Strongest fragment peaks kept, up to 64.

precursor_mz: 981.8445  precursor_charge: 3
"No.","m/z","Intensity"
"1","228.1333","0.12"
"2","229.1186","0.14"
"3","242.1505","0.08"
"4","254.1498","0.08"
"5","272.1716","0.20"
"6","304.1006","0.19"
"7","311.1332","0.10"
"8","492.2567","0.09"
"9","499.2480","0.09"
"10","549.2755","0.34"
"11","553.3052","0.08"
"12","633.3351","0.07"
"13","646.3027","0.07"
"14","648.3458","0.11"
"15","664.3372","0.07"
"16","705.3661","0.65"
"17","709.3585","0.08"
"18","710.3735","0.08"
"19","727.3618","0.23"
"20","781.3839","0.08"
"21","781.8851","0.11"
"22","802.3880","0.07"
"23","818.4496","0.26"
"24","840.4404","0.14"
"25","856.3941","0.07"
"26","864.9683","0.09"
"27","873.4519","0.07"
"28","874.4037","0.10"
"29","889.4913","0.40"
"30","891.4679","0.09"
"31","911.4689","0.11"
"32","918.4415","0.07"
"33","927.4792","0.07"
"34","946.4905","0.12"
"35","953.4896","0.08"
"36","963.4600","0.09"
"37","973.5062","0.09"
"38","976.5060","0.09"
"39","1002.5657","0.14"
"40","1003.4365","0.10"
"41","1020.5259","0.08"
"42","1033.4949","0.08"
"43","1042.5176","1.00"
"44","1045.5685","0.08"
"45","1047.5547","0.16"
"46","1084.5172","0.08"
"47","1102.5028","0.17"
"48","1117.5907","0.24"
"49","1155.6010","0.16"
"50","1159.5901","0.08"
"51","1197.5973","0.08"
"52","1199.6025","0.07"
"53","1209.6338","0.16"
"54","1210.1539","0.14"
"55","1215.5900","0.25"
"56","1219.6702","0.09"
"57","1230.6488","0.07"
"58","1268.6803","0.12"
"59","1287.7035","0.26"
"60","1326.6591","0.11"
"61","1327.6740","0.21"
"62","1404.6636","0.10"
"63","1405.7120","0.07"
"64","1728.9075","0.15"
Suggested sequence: MGDSVVADVEVIPSGSLGLDIALGVGGYPR
Confidence in the match: very high, 99%
PTMs: none
Formula: C129H211N33O43S
Matched intensity: 47%
Bond coverage: 15 of 29
From protein: Protein RecA (recA, A0A1H4LBG6)
Location: 31-60
Neutral mass: 2942.512 Da
Stretches of unproven order: M1-D3, S4-V9, P13-L17, G18-L19, G27-Y28, P29-R30
Fragment annotation:
229.12 internal VE
242.15 internal ALG
272.17 y2
304.10 b3
492.26 y4
499.25 internal PSGSLG
549.28 y5
648.35 y6
705.37 y7
818.45 y8
856.39 b9-H2O
864.97 y18^2
874.40 b9
889.49 y9
1002.57 y10
1003.44 b10
1102.50 b11
1117.59 y11
1197.60 b12-H2O
1215.59 b12
1268.68 y26-NH3^2
1287.70 y13
1728.91 y18

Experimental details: Source species: Maribacter sp. MAR_2009_72. Enzyme used for proteolysis: trypsin. Fragmentation: HCD; instrument: Q Exactive HF.